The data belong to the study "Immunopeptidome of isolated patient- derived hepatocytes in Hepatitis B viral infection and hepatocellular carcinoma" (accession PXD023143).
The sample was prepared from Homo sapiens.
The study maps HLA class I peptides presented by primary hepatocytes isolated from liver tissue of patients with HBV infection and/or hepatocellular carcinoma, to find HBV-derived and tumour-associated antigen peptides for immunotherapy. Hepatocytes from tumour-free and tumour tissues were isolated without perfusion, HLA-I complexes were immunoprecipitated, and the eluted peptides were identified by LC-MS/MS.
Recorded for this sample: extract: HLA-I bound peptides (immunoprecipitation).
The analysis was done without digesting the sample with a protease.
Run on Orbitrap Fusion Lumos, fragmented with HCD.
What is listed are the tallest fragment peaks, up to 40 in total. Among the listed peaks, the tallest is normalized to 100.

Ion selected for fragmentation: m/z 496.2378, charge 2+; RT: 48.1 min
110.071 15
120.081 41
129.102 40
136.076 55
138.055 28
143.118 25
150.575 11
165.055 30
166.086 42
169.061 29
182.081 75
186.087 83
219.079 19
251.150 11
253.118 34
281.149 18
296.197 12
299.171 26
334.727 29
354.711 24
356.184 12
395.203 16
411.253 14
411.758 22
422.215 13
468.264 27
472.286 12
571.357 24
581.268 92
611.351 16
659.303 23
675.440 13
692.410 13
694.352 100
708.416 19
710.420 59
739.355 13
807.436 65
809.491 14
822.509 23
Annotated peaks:
m/z 166.086: y1
m/z 253.118: y2
m/z 219.079: b2
m/z 739.355: b7
m/z 110.071: imm(H)
m/z 120.081: imm(F)
Proposed peptides:
#1 AM[Oxidation]VGHQVSF (90%)
Modified residues: oxidation on M2 | Molecular formula: C43H66N12O13S | Mass error: +1.8 ppm | Protein: Gem-associated protein 7 (GEMIN7, Q9H840) | Taxon: Homo sapiens | Neutral mass: 990.461 Da